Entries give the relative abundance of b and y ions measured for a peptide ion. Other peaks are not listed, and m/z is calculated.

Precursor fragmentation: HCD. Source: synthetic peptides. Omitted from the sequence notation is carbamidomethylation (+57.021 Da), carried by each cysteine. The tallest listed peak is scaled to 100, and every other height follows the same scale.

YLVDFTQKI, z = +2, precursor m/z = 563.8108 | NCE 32
132.102|25% <y1>;
260.197|41% <y2>;
277.155|70% <b2>;
388.255|16% <y3>;
636.372|27% <y5>;
751.398|41% <y6>;
850.467|100% <y7>

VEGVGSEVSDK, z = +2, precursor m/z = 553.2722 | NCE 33
147.113|7% <y1>;
229.118|66% <b2>;
262.140|4% <y2>;
286.140|38% <b3>;
349.172|18% <y3>;
361.172|1% <y7^2>;
385.208|4% <b4>;
410.706|2% <y8^2>;
442.230|1% <b5>;
448.240|11% <y4>;
503.738|2% <y10^2>;
529.262|3% <b6>;
577.283|6% <y5>;
658.304|2% <b7>;
664.315|11% <y6>;
721.336|73% <y7>;
820.405|8% <y8>;
877.426|100% <y9>;
1006.469|19% <y10>

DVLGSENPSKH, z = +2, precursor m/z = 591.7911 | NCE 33
156.077|70% <y1>;
215.103|100% <b2>;
284.172|8% <y2>;
291.653|1% <y5^2>;
328.187|13% <b3>;
356.175|1% <y6^2>;
371.204|4% <y3>;
385.208|7% <b4>;
399.691|9% <y7^2>;
428.201|31% <y8^2>;
468.257|41% <y4>;
472.240|3% <b5>;
484.743|84% <y9^2>;
534.278|7% <y10^2>;
582.299|18% <y5>;
601.283|1% <b6>;
711.342|10% <y6>;
715.326|2% <b7>;
798.374|19% <y7>;
855.396|84% <y8>;
968.480|32% <y9>;
1027.505|1% <b10>

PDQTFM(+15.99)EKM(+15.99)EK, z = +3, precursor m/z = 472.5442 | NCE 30
147.113|39% <y1>;
213.087|48% <b2>;
276.155|8% <y2>;
341.146|18% <b3>;
423.191|20% <y3>;
442.193|30% <b4>;
487.720|15% <y7^2>;
497.221|14% <b8^2>;
538.244|41% <y8^2>;
551.286|16% <y4>;
589.262|19% <b5>;
602.273|30% <y9^2>;
659.786|100% <y10^2>;
680.328|21% <y5>;
827.364|13% <y6>;
974.432|10% <y7>;
993.435|7% <b8>;
1075.480|9% <y8>

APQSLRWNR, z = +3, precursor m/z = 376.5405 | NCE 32
169.097|4% <b2>;
175.119|18% <y1>;
238.124|1% <y3^2>;
289.162|5% <y2>;
316.175|2% <y4^2>;
372.717|5% <y5^2>;
416.233|45% <y6^2>;
475.241|13% <y3>;
480.262|100% <y7^2>;
528.789|43% <y8^2>;
831.458|1% <y6>

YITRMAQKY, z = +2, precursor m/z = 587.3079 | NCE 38
182.081|30% <y1>;
277.155|23% <b2>;
310.176|46% <y2>;
505.776|15% <y8^2>;
534.303|19% <b4>;
665.344|13% <b5>;
736.381|53% <b6>;
864.440|100% <b7>;
897.461|69% <y7>;
992.535|21% <b8>;
1010.545|23% <y8>

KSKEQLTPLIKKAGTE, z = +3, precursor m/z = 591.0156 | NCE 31
148.060|43% <y1>;
216.134|14% <b2>;
249.108|4% <y2>;
317.182|2% <y6^2>;
344.229|5% <b3>;
357.711|4% <b6^2>;
373.724|6% <y7^2>;
408.235|18% <b7^2>;
430.266|2% <y8^2>;
456.761|12% <b8^2>;
478.792|100% <y9^2>;
505.262|19% <y5>;
513.303|13% <b9^2>;
529.316|12% <y10^2>;
569.845|5% <b10^2>;
601.330|8% <b5>;
633.357|31% <y6>;
649.888|5% <y12^2>;
714.409|17% <y13^2>;
714.414|17% <b6>;
746.441|27% <y7>;
778.456|10% <y14^2>;
815.462|26% <b7>;
821.972|22% <y15^2>;
859.525|8% <y8>;
956.578|45% <y9>;
1025.599|5% <b9>;
1057.625|4% <y10>;
1138.683|2% <b10>

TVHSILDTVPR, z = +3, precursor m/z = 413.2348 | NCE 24
136.589|4% <y2^2>;
175.119|11% <y1>;
186.124|2% <y3^2>;
201.123|9% <b2>;
213.111|1% <b4^2>;
236.648|2% <y4^2>;
269.653|2% <b5^2>;
272.172|100% <y2>;
294.161|1% <y5^2>;
326.195|3% <b6^2>;
338.182|11% <b3>;
350.703|1% <y6^2>;
371.240|25% <y3>;
383.708|6% <b7^2>;
425.214|13% <b4>;
434.232|6% <b8^2>;
472.288|47% <y4>;
519.291|3% <y9^2>;
538.298|23% <b5>;
587.315|62% <y5>;
651.382|10% <b6>;
700.399|4% <y6>;
766.409|12% <b7>;
813.483|1% <y7>;
867.457|13% <b8>;
900.515|1% <y8>